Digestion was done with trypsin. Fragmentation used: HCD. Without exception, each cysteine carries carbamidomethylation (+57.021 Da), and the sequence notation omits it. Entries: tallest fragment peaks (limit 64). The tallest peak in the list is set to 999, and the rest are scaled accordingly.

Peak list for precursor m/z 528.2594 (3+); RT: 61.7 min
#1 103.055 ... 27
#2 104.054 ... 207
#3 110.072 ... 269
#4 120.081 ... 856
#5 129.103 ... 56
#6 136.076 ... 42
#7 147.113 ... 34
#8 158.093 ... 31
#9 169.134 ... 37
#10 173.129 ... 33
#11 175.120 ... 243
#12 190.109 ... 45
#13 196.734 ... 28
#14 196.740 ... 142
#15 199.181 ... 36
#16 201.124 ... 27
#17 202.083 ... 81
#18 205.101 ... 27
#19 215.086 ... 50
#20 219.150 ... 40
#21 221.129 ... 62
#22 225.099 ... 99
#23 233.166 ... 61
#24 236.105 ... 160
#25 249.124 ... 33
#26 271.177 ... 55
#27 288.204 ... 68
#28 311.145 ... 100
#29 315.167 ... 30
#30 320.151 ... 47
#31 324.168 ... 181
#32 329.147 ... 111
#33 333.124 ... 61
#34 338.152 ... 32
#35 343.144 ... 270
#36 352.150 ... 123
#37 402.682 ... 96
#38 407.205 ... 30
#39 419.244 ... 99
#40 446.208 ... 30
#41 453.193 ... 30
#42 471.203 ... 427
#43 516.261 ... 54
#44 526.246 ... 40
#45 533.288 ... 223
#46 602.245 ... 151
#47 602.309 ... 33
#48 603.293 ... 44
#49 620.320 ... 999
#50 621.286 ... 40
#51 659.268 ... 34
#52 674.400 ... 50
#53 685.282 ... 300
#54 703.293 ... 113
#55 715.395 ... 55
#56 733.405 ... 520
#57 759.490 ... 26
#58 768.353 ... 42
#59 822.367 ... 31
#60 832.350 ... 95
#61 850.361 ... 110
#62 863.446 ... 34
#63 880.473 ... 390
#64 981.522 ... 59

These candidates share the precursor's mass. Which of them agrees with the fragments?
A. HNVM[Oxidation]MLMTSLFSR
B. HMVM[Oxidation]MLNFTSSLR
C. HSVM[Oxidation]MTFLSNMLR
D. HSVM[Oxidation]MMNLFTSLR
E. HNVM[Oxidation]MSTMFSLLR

The answer is C. Matched b and y ions stand at 1 for A, 2 for B, 16 for C, 8 for D and 2 for E.

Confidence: very strong
Annotated peaks: 175.12 [y1+], 288.20 [y2+], 419.24 [y3+], 533.29 [y4+], 620.32 [y5+], 733.41 [y6+], 880.47 [y7+], 981.52 [y8+], 225.10 [b2+], 324.17 [b3+], 471.20 [b4+], 236.11 [b4++], 602.25 [b5+], 703.29 [b6+], 352.15 [b6++], 850.36 [b7+], 158.09 [y1-NH3+], 271.18 [y2-NH3+], 516.26 [y4-NH3+], 602.31 [y5-H2O+], 603.29 [y5-NH3+], 715.40 [y6-H2O+], 863.45 [y7-NH3+], 407.21 [b4-CH4SO+], 453.19 [b4-H2O+], 685.28 [b6-H2O+], 343.14 [b6-H2O++], 832.35 [b7-H2O+], 822.37 [a7+], 173.13 [internal LS-CO], 201.12 [internal LS], 202.08 [internal SN], 221.13 [internal TF-CO], 249.12 [internal TF], 315.17 [internal LSN], 333.12 [internal SNM], 446.21 [internal LSNM], 104.05 [imm(M)], 110.07 [imm(H)], 120.08 [imm(F)]